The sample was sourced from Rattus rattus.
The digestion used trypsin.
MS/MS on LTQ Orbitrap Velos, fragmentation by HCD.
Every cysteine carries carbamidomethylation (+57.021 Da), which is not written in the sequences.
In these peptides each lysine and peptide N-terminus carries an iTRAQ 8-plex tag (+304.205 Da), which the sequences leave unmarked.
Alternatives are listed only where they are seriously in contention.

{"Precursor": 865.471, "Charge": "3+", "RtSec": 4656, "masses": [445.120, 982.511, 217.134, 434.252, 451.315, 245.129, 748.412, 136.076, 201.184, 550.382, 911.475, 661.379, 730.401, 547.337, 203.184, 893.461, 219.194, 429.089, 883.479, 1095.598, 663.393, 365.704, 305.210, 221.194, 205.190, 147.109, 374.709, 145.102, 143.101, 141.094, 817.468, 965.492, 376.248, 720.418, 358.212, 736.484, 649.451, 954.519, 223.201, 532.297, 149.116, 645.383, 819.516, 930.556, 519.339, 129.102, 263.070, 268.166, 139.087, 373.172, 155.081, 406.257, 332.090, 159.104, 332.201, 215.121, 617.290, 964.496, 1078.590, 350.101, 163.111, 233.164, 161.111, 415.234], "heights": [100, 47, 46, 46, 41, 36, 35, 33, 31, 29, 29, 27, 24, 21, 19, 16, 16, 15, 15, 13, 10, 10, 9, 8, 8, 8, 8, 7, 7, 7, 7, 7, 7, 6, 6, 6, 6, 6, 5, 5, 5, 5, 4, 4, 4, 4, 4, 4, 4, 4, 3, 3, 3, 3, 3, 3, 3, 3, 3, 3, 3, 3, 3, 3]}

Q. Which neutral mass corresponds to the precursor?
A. From (m/z − 1.00728) × 3 we get 2593.391 Da.

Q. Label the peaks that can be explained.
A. 136.076 (immonium Y), 217.134 (internal PF-CO), 245.129 (internal PF), 263.070 (internal DM(ox)), 305.210 (intact tag), 332.090 (internal SDM(ox)-H2O), 350.101 (internal SDM(ox)), 358.212 (internal IPF), 373.172 (internal LGSD), 406.257 (a1), 415.234 (internal PFLG), 434.252 (b1), 451.315 (y1), 519.339 (a2), 547.337 (b2), 550.382 (y2), 617.290 (internal PFLGSD), 649.451 (y3), 661.379 (b3), 720.418 (a4), 730.401 (b4-H2O), 736.484 (y4), 748.412 (b4), 819.516 (y5-CH4SO), 883.479 (a5), 893.461 (b5-H2O), 911.475 (b5), 954.519 (a6), 964.496 (b6-H2O), 965.492 (b6-NH3), 982.511 (b6), 1078.590 (y8-CH4SO), 1095.598 (b7)

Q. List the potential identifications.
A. ELNSYAIPFLGSDM(ox)SVVK (0.99)

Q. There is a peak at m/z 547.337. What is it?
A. m/z: 547.337 | Ion: b2 | Description: the first 2 residues (EL), charge 1+

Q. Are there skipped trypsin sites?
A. No missed cleavages.

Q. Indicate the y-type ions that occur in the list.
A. y1, y2, y3 and y4.

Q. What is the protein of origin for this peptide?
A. Saccharopine dehydrogenase-like oxidoreductase (Sccpdh, Q6AY30, Rattus norvegicus), residues 240 to 257.